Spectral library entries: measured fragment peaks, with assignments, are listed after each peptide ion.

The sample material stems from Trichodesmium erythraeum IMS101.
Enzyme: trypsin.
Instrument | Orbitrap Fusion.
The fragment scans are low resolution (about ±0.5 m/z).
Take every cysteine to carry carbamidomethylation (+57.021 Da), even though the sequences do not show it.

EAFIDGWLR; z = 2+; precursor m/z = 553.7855
BEGIN PEAKS
129.15 | 5%;
136.10 | 10%;
137.61 | 5%;
141.08 | 4%;
147.13 | 4%;
155.10 | 8%;
158.12 | 4% y1-NH3;
159.12 | 5% Imm-W;
173.10 | 16% a2;
175.15 | 17% y1;
183.12 | 9% b2-H2O;
201.10 | 21% b2;
233.15 | 14%;
257.17 | 4%;
258.16 | 8%;
271.21 | 5% y2-NH3;
288.23 | 8% y2;
330.13 | 4% b3-H2O;
331.15 | 4%;
342.15 | 5%;
348.19 | 8% b3;
358.64 | 5%;
359.10 | 9%;
376.21 | 4%;
395.27 | 4%;
405.12 | 4%;
415.16 | 5%;
441.22 | 5%;
474.33 | 5% y3;
496.29 | 4%;
503.28 | 4%;
507.77 | 4%;
514.33 | 4% y4-NH3;
529.30 | 4%;
531.30 | 75% y4;
531.72 | 5%;
532.27 | 23%;
536.33 | 7%;
537.34 | 5%;
578.33 | 5%;
581.32 | 4%;
582.46 | 4%;
618.31 | 4%;
623.41 | 5%;
624.38 | 4%;
629.26 | 4% y5-NH3;
646.30 | 100% y5;
647.29 | 30% y5 isotope;
648.33 | 5%;
656.25 | 4%;
694.37 | 7%;
695.38 | 5%;
715.33 | 8%;
716.36 | 6%;
722.44 | 7%;
723.45 | 5%;
740.39 | 5%;
745.35 | 4%;
759.38 | 49% y6;
760.41 | 19% y6 isotope;
761.33 | 4%;
829.43 | 4%;
906.46 | 24% y7;
907.43 | 14% y7 isotope
END PEAKS
P(correct): 0.99

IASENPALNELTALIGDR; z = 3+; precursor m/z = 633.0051
BEGIN PEAKS
130.18 | 18%;
136.15 | 23%;
157.10 | 23% a2 or y1-H2O;
159.15 | 26%;
169.12 | 19%;
175.08 | 62% y1;
185.13 | 25% b2;
187.11 | 24%;
211.13 | 20%;
215.11 | 18%;
226.15 | 32%;
233.16 | 18%;
244.09 | 27% a3;
330.20 | 20%;
331.17 | 45%;
342.17 | 25%;
347.15 | 45% y3;
348.12 | 21%;
357.09 | 17%;
394.20 | 17%;
396.11 | 19%;
440.10 | 17%;
443.17 | 32%;
446.22 | 20%;
457.11 | 25%;
458.17 | 17%;
460.27 | 58% y4;
461.17 | 37%;
462.33 | 17%;
485.26 | 20%;
515.24 | 26% b5;
525.25 | 27%;
559.26 | 30%;
561.25 | 18%;
569.42 | 18%;
573.35 | 62% y5;
574.30 | 41%;
586.33 | 17%;
595.25 | 20% b6-NH3;
611.35 | 17%;
612.28 | 18% b6;
644.38 | 46% y6;
645.32 | 27%;
649.35 | 17%;
666.29 | 25% b7-NH3;
672.32 | 19%;
683.35 | 19% b7;
684.32 | 34%;
700.31 | 17%;
711.28 | 20%;
727.31 | 20%;
745.42 | 100% y7;
746.39 | 42% y7 isotope;
747.35 | 27%;
752.32 | 22%;
780.44 | 23%;
810.40 | 31%;
840.34 | 21%;
858.44 | 44% y8;
859.46 | 22% y8 isotope;
962.47 | 22%;
1034.44 | 17%;
1083.40 | 17%;
1102.66 | 17%
END PEAKS
P(correct): 0.99

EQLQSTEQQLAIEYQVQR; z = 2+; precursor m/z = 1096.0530
BEGIN PEAKS
175.11 | 20% y1;
240.04 | 41% b2-H2O;
241.03 | 21%;
242.12 | 32%;
258.11 | 45% b2;
259.17 | 15%;
303.08 | 11% y2;
325.17 | 19%;
353.17 | 62% b3-H2O;
354.21 | 20%;
369.05 | 14%;
371.15 | 24% b3;
372.19 | 11%;
386.13 | 10%;
398.01 | 11%;
402.23 | 26% y3;
481.16 | 12% b4-H2O;
523.26 | 13%;
530.30 | 47% y4;
539.29 | 13%;
540.22 | 15%;
541.26 | 13%;
542.32 | 13%;
616.09 | 11%;
652.31 | 11%;
683.37 | 13%;
688.24 | 14%;
693.36 | 44% y5;
694.36 | 17% y5 isotope;
754.31 | 13%;
781.37 | 18%;
798.19 | 15%;
822.40 | 89% y6;
823.43 | 32% y6 isotope;
824.34 | 14%;
888.36 | 15%;
910.41 | 10%;
935.55 | 30% y7;
936.45 | 42%;
1006.50 | 100% y8;
1007.54 | 39% y8 isotope;
1008.53 | 13%;
1055.49 | 11% b9-NH3;
1055.96 | 17%;
1119.39 | 19%;
1119.69 | 47% y9;
1120.59 | 25% y9 isotope;
1121.68 | 11%;
1230.70 | 21% y10-NH3;
1231.68 | 18% y10-NH3 isotope;
1247.69 | 46% y10;
1248.67 | 19% y10 isotope;
1358.61 | 18%;
1360.78 | 10%;
1375.63 | 21% y11;
1376.60 | 28%;
1487.66 | 11%;
1504.77 | 28% y12;
1505.71 | 33%;
1506.74 | 10%;
1606.66 | 10%;
1692.89 | 11% y14;
1693.87 | 18%;
1694.85 | 10%
END PEAKS
P(correct): 0.99

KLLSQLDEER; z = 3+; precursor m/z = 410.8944
BEGIN PEAKS
129.17 | 15%;
175.09 | 40% y1;
176.16 | 6%;
195.19 | 6%;
197.15 | 19%;
199.12 | 9%;
216.11 | 9%;
225.17 | 10% b2-NH3;
226.11 | 5%;
227.09 | 8%;
241.03 | 6%;
242.23 | 8% b2;
244.99 | 6%;
269.15 | 10%;
274.14 | 7%;
284.16 | 9%;
286.17 | 7%;
287.10 | 9% y2-NH3;
288.17 | 8%;
304.17 | 35% y2;
305.12 | 17%;
311.19 | 6%;
324.89 | 7%;
327.26 | 9% a3;
329.21 | 7%;
337.29 | 14% b3-H2O;
338.23 | 11%;
339.14 | 7%;
355.32 | 23% b3;
356.23 | 11%;
371.23 | 8%;
380.17 | 6%;
393.11 | 6%;
396.17 | 5%;
397.27 | 6%;
398.26 | 6%;
399.18 | 6%;
407.21 | 7%;
414.21 | 5%;
415.20 | 16% y3-H2O;
416.25 | 8%;
424.26 | 22% b4-H2O;
425.31 | 9%;
433.17 | 44% y3;
434.15 | 15% y3 isotope;
441.24 | 14%;
442.29 | 21% b4;
443.24 | 10%;
459.28 | 15%;
460.26 | 6%;
472.28 | 7%;
517.34 | 12%;
518.32 | 10%;
531.23 | 8% y4-NH3;
535.34 | 15%;
548.18 | 100% y4;
549.22 | 35% y4 isotope;
552.28 | 10% y9²⁺ or b5-H2O;
553.28 | 13%;
570.34 | 27% b5;
571.35 | 7% b5 isotope;
661.34 | 18% y5;
662.35 | 7% y5 isotope;
754.30 | 5%
END PEAKS
P(correct): 0.99

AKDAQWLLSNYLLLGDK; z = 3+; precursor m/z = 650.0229
BEGIN PEAKS
128.89 | 14%;
129.21 | 18%;
130.18 | 29%;
136.03 | 29% Imm-Y;
147.10 | 14% y1;
159.09 | 47% Imm-W;
199.25 | 28%;
200.12 | 17%;
227.16 | 19%;
272.16 | 14%;
315.14 | 31% b3;
319.20 | 48% y3;
320.15 | 14%;
343.17 | 17%;
365.17 | 18%;
369.15 | 23% b4-NH3;
391.19 | 16%;
397.10 | 28%;
398.21 | 18%;
399.20 | 21%;
426.22 | 15%;
431.25 | 37%;
432.20 | 100% y4;
433.24 | 37% y4 isotope;
461.19 | 19%;
478.22 | 18%;
479.13 | 14%;
499.27 | 13%;
501.23 | 16%;
514.16 | 22% b5;
526.20 | 13%;
544.25 | 17%;
545.31 | 59% y5;
546.30 | 37%;
547.36 | 19%;
574.28 | 23%;
591.30 | 16%;
592.33 | 14%;
601.33 | 37%;
602.26 | 14%;
613.28 | 13%;
615.15 | 15%;
629.24 | 21%;
657.23 | 16%;
658.40 | 54% y6;
659.40 | 31% y6 isotope;
683.36 | 13%;
700.33 | 59% b6;
701.35 | 46%;
787.38 | 15%;
796.41 | 15% b7-NH3;
813.41 | 41% b7;
814.46 | 22% b7 isotope;
817.40 | 17% y14²⁺;
821.38 | 38% y7;
822.43 | 28%;
898.44 | 16%;
935.41 | 17% y8;
935.76 | 13%;
936.48 | 17%;
1022.48 | 35% y9;
1023.51 | 49%;
1135.65 | 27% y10;
1136.55 | 26%
END PEAKS
P(correct): 0.99